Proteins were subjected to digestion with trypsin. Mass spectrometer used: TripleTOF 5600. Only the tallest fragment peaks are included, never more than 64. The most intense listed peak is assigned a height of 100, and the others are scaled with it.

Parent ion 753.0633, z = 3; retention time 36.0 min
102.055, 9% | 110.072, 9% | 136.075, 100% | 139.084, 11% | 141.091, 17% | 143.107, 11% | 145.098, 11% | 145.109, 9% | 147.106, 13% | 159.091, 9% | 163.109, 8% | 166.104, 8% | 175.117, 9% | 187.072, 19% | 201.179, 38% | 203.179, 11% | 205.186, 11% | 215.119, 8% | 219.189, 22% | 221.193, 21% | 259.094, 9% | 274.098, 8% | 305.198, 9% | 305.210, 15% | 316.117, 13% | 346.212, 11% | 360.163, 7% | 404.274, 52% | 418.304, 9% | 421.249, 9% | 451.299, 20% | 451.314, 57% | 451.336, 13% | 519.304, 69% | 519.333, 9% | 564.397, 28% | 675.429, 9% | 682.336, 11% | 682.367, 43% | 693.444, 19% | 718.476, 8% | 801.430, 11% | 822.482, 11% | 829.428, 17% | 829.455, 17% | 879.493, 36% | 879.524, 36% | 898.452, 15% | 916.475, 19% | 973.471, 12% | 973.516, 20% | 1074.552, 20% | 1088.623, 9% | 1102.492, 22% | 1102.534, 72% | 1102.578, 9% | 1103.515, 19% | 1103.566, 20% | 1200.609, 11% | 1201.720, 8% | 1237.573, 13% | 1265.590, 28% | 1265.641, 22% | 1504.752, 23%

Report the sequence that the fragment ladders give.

The 3+ precursor at m/z 753.0633 corresponds to a neutral mass of 2256.168 Da.

y ladder, read from the C-terminal end, beginning with water plus a proton (19.018):
y1 451.314: +432.296 = K(+304.21)
y2 564.397: +113.083 = L/I
y3 693.444: +129.047 = E
y4 822.482: +129.038 = E
Mass difference, last y ion to MH+: 1434.69 = a gap (residues unknown)

Here is the b series, read from the N-terminus and starting from a proton (1.007):
b1 404.274: +403.267 = V with the terminal +304.21
b2 519.304: +115.030 = D
b3 682.367: +163.063 = Y
b4 829.428: +147.061 = F
b5 916.475: +87.047 = S
b7 1102.534: +186.059 = a gap that fits A + D, or E + G (order open)
b8 1265.590: +163.056 = Y

b 1265.590 plus y 822.482 differs from the neutral mass plus two protons by 170.11 = a gap that fits A + V, or G + L/I (order open)

These steps get as far as (+304.21)-VDYFS<gap 186.059>Y<gap 170.11>EELK(+304.21), leaving the gaps open. Any L could be I.

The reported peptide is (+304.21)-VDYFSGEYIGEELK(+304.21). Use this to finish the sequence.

GE weighs 186.064, for the gap of 186.059.
IG weighs 170.106, for the gap of 170.11.
Its calculated mass is 2256.178 Da, and the precursor gives 2256.168.

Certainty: 0.99
Ions assigned: 136.075 -> Y immonium, 1102.534 -> b7, 519.304 -> b2, 451.314 -> y1, 404.274 -> b1, 682.367 -> b3, 879.524 -> y5, 1265.590 -> b8, 564.397 -> y2, 187.072 -> int(GE), 693.444 -> y3, 916.475 -> b5, 829.428 -> b4, 898.452 -> b5-H2O, 305.210 -> cleaved tag, 973.471 -> b6, 822.482 -> y4, 675.429 -> y3-H2O, 102.055 -> E immonium